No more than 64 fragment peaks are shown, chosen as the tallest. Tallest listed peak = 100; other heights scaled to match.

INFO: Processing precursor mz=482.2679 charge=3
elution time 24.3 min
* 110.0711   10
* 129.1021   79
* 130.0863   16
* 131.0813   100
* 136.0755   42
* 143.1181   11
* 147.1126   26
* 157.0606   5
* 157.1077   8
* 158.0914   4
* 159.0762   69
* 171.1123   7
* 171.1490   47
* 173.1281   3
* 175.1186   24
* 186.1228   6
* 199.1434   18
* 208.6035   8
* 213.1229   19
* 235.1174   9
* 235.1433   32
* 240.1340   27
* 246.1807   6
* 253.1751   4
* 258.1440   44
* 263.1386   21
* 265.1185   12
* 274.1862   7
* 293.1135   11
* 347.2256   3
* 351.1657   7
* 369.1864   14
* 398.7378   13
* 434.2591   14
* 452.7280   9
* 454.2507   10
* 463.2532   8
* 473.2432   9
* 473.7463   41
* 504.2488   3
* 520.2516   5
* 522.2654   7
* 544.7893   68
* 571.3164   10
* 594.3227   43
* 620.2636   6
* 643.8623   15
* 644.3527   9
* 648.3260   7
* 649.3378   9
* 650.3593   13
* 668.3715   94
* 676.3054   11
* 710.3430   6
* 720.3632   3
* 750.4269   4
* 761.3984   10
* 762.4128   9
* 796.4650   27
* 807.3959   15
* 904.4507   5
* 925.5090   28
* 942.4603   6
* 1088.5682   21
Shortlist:
- SAVVYEKPHSTVK (confidence 0.90)
Theoretical neutral mass: 1443.7722 Da
Mass error: +6.7 ppm
Intensity explained: 78%
Bond coverage: 11 of 12
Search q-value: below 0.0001
Taxon: Amycolatopsis mediterranei
Peak labels:
131.0813: a2
668.3715: y6
129.1021: y1-H2O
159.0762: b2
544.7893: y9 2+
171.1490: VV-CO internal
258.1440: b3
594.3227: y10 2+
136.0755: immonium Y
235.1433: VY-CO internal
925.5090: y8
240.1340: b3-H2O
796.4650: y7
147.1126: y1
1088.5682: y9
263.1386: VY internal
199.1434: VV internal
130.0863: y1-NH3
643.8623: y11 2+
434.2591: y4
398.7378: y7 2+
650.3593: y6-H2O
265.1185: YE-CO internal
143.1181: AV-CO internal
293.1135: YE internal
454.2507: y8-H2O 2+
571.3164: y5
110.0711: immonium H
235.1174: PH internal
463.2532: y8 2+
171.1123: AV internal
522.2654: PHSTV internal
246.1807: y2
347.2256: y3

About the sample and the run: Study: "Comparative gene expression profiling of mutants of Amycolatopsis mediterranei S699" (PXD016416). The origin of the sample is Amycolatopsis mediterranei S699. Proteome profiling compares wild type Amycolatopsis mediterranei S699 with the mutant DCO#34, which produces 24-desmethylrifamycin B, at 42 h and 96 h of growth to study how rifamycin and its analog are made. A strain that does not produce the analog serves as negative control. Recorded for this sample: material: cells. Proteins were cut into peptides with trypsin. The measurements were made on Q Exactive.